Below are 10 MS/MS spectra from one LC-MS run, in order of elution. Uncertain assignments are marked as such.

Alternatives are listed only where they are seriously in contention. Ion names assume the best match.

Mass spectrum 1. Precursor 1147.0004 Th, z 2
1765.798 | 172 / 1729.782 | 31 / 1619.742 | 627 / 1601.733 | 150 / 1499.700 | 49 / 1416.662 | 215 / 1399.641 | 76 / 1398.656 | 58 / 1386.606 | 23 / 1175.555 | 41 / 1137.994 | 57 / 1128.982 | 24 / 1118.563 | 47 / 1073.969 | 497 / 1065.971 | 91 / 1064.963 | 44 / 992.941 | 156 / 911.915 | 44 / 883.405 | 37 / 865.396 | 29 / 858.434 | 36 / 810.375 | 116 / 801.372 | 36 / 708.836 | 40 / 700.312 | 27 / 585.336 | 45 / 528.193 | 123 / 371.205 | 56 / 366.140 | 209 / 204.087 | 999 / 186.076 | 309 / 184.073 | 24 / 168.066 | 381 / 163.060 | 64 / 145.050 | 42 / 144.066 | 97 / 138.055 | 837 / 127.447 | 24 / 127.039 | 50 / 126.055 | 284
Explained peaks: 371.205 y3 +HSK | 585.336 y5 +TI | 858.434 y8 +GTD | 138.055 ox HexNAc fragment | 144.066 ox HexNAc fragment | 168.066 ox HexNAc-2H2O | 186.076 ox HexNAc-H2O | 204.087 ox HexNAc | 366.140 ox HexHexNAc | 528.193 ox Hex2HexNAc | 708.836 Y0++ | 810.375 Y1++ | 883.405 Y1+Fuc++ | 911.915 Y2++ | 992.941 Y3++ | 1073.969 Y4++ | 1416.662 Y0 | 1619.742 Y1 | 1765.798 Y1+Fuc
Best candidate: ESLDN[Glycan:HexNAc2Hex2Fuc1]GTDTIHSK, probability 0.90
Modifications: an N-glycan of composition HexNAc2Hex2Fuc1 on N5 | Elemental formula: C91H149N19O49 | Protein match: Laminin subunit alpha (A0A8R2LYW9)

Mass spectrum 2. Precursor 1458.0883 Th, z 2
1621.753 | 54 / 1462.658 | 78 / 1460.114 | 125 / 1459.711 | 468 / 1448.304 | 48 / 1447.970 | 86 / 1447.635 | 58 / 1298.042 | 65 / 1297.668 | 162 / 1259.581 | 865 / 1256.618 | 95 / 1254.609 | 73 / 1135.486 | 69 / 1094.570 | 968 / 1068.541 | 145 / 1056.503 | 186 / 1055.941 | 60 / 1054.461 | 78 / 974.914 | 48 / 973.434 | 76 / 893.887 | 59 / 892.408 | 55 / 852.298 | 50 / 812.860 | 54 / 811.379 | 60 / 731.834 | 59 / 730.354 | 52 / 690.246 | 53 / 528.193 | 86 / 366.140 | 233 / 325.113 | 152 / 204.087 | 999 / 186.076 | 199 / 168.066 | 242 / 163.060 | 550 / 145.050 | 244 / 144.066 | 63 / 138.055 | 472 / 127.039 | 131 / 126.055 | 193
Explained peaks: -
Best candidate: none found

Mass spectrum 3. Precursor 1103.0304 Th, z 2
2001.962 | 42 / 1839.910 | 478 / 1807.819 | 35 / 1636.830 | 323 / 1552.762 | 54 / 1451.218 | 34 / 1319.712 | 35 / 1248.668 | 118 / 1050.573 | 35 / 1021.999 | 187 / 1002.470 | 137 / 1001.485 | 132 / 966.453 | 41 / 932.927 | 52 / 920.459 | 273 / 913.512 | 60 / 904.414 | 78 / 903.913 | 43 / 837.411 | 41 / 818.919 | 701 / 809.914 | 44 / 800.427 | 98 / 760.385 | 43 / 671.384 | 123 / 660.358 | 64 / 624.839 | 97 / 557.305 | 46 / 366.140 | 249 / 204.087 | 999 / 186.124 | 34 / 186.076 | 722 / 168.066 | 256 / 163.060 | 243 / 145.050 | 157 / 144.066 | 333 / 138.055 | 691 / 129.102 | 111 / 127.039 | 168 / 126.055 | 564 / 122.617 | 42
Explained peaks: 671.384 y6 | 800.427 y7 +E | 913.512 y8 +I | 1050.573 y9 +H | 1248.668 y11 +PT | 624.839 y11++ | 1319.712 y12 +A | 660.358 y12++ | 837.411 b8 | 966.453 b9 +E | 557.305 y5-NH3 | 138.055 ox HexNAc fragment | 144.066 ox HexNAc fragment | 168.066 ox HexNAc-2H2O | 186.076 ox HexNAc-H2O | 204.087 ox HexNAc | 366.140 ox HexHexNAc | 818.919 Y0++ | 920.459 Y1++ | 1636.830 Y0 | 1839.910 Y1
Best candidate: STEAPTHIEPTVQAR + O-linked sugar of composition HexNAc2Hex1 (+568.212 Da) (site open), probability 0.90

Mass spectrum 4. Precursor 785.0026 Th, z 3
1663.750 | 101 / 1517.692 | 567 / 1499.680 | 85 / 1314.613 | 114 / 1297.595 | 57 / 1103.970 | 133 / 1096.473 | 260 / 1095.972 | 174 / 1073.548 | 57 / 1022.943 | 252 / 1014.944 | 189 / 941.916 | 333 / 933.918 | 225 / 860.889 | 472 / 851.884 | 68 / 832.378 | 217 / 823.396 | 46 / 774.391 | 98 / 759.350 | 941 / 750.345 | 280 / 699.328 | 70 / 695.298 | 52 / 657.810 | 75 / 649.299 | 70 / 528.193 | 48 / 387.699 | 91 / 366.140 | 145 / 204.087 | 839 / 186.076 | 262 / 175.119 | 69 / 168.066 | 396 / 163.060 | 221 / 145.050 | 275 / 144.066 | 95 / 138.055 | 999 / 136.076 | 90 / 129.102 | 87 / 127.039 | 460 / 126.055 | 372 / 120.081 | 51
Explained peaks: 175.119 y1 +R | 695.298 b6 | 138.055 ox HexNAc fragment | 144.066 ox HexNAc fragment | 168.066 ox HexNAc-2H2O | 186.076 ox HexNAc-H2O | 204.087 ox HexNAc | 366.140 ox HexHexNAc | 528.193 ox Hex2HexNAc | 657.810 Y0++ | 759.350 Y1++ | 832.378 Y1+Fuc++ | 860.889 Y2++ | 933.918 Y2+Fuc++ | 941.916 Y3++ | 1022.943 Y4++ | 1103.970 Y5++ | 1314.613 Y0 | 1517.692 Y1 | 1663.750 Y1+Fuc
Best candidate: EEADHLVN[Glycan:HexNAc2Hex3Fuc1]MTR, probability 0.90
Modifications: an N-glycan of composition HexNAc2Hex3Fuc1 on N8 | Elemental formula: C93H153N19O49S | Protein match: Multi-binding protein (BmMBP, Q0KKW8)

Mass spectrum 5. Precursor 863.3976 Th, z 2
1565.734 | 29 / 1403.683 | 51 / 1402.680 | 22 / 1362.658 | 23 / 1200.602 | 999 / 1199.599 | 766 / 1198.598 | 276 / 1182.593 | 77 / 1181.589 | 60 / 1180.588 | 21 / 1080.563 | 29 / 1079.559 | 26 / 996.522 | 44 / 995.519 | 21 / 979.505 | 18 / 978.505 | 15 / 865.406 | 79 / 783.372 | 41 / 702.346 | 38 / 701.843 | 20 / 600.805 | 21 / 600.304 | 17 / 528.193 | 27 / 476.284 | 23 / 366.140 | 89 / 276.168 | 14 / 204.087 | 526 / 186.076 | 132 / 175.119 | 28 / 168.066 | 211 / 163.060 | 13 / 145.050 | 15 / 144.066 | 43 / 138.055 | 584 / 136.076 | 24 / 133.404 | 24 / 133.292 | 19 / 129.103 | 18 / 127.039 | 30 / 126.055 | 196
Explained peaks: 175.119 y1 +R | 276.168 y2 +T | 476.284 y4 +SI | 702.346 b6-H2O | 138.055 ox HexNAc fragment | 144.066 ox HexNAc fragment | 168.066 ox HexNAc-2H2O | 186.076 ox HexNAc-H2O | 204.087 ox HexNAc | 366.140 ox HexHexNAc | 528.193 ox Hex2HexNAc | 995.519 Y0 | 1198.598 Y1 | 136.076 imm. Y
Best candidate: EYN[Glycan:HexNAc2Hex2]ISITR, probability 0.90
Modifications: an N-glycan of composition HexNAc2Hex2 on N3 | Elemental formula: C71H116N14O35 | Protein match: Collagen IV NC1 domain-containing protein (A0A8R2LTC3)

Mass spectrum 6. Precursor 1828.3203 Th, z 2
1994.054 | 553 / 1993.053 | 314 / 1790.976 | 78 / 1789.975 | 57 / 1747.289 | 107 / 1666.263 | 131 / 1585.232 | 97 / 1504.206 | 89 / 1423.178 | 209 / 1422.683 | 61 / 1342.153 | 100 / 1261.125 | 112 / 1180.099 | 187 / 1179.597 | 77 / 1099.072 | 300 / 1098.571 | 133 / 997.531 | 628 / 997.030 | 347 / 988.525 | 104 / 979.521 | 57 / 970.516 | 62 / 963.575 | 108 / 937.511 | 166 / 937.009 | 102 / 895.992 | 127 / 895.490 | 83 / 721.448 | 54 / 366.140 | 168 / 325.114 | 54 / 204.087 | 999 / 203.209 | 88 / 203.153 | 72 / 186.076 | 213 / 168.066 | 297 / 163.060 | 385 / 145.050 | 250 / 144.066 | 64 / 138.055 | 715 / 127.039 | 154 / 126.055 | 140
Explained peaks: -
Best candidate: no reliable match

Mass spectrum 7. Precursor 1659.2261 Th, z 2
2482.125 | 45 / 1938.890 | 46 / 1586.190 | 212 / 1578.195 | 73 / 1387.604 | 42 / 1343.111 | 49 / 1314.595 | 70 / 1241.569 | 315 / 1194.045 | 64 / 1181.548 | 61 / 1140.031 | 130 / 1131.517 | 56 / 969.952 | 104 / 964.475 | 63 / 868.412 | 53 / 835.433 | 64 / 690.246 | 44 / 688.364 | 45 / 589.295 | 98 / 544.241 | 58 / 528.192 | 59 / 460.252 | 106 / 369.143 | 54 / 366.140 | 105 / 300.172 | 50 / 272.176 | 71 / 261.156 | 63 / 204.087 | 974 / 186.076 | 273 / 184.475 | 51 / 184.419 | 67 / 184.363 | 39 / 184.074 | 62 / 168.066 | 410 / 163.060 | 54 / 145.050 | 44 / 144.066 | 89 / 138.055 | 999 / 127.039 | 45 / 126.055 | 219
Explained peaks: 261.156 y2 +NK | 460.252 y4 +AQ | 589.295 y5 +E | 688.364 y6 +V | 835.433 y7 +F | 964.475 y8 +E | 868.412 y15++ | 300.172 b2 +WL | 544.241 b4 +ED | 272.176 a2 | 138.055 ox HexNAc fragment | 144.066 ox HexNAc fragment | 168.066 ox HexNAc-2H2O | 186.076 ox HexNAc-H2O | 204.087 ox HexNAc | 366.140 ox HexHexNAc | 528.192 ox Hex2HexNAc | 1140.031 Y0++ | 1241.569 Y1++ | 1314.595 Y1+Fuc++ | 1343.111 Y2++ | 1586.190 Y5++ | 2482.125 Y1
Best candidate: WLEDPDSNETKEFVEAQNK with an N-glycan of about 1038 Da, composition not settled, probability 0.90

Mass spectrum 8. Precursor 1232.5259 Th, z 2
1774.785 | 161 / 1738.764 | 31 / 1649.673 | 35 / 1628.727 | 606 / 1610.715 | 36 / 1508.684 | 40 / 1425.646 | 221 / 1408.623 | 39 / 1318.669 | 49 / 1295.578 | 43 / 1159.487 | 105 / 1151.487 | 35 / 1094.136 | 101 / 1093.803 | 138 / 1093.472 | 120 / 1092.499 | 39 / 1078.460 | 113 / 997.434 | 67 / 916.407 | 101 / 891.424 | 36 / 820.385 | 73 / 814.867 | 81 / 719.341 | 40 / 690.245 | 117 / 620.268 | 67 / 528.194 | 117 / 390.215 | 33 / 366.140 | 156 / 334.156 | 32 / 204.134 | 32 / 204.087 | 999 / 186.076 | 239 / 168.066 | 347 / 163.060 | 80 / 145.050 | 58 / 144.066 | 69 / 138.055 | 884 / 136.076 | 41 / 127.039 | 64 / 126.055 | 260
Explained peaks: 204.134 y2 +GK | 390.215 y3 +W | 620.268 y5 +DD | 719.341 y6 +V | 820.385 y7 +T | 891.424 y8 +A | 1092.499 y10 +SN | 334.156 b2 +FW | 138.055 ox HexNAc fragment | 144.066 ox HexNAc fragment | 168.066 ox HexNAc-2H2O | 186.076 ox HexNAc-H2O | 204.087 ox HexNAc | 366.140 ox HexHexNAc | 528.194 ox Hex2HexNAc | 814.867 Y1++ | 916.407 Y2++ | 997.434 Y3++ | 1078.460 Y4++ | 1159.487 Y5++ | 1425.646 Y0 | 1628.727 Y1 | 1774.785 Y1+Fuc
Best candidate: FWSNATVDDWGK with an N-glycan of about 1038 Da, composition not settled, probability 0.90

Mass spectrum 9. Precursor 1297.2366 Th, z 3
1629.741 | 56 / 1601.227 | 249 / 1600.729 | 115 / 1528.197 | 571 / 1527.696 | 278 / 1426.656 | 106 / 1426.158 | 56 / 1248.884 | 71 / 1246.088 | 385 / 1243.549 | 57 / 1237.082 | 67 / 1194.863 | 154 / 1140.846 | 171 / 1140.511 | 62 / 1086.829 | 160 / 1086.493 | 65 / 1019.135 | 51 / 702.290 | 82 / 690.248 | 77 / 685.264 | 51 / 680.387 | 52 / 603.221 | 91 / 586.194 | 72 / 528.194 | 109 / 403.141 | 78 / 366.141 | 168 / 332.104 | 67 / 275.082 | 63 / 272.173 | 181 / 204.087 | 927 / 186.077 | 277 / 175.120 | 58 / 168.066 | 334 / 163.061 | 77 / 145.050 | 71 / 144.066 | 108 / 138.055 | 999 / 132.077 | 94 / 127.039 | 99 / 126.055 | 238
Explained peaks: -
Best candidate: no peptide assigned

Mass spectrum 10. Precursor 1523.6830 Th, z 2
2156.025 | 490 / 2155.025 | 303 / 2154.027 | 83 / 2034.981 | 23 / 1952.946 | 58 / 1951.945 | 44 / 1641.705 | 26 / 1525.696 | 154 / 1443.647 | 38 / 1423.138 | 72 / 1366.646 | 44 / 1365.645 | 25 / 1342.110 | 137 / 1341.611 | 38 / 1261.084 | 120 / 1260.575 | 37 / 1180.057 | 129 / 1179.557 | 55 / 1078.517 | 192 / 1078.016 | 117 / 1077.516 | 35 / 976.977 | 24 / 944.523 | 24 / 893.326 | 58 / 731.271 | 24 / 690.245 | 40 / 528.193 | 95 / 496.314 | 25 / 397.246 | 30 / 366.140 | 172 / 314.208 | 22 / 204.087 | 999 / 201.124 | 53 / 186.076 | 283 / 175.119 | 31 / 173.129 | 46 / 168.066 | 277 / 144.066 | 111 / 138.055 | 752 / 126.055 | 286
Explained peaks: -
Best candidate: no reliable match

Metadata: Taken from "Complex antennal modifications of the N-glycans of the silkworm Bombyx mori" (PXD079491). The sample originates from Bombyx mori. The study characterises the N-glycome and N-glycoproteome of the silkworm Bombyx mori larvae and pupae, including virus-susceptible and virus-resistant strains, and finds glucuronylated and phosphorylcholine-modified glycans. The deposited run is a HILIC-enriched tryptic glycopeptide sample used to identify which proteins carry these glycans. The sample: extract: HILIC glycopeptide enrichment, trypsin in-solution digest. Protein cleavage by trypsin. The peptide ions were fragmented by HCD; the mass spectrometer was Q Exactive HF.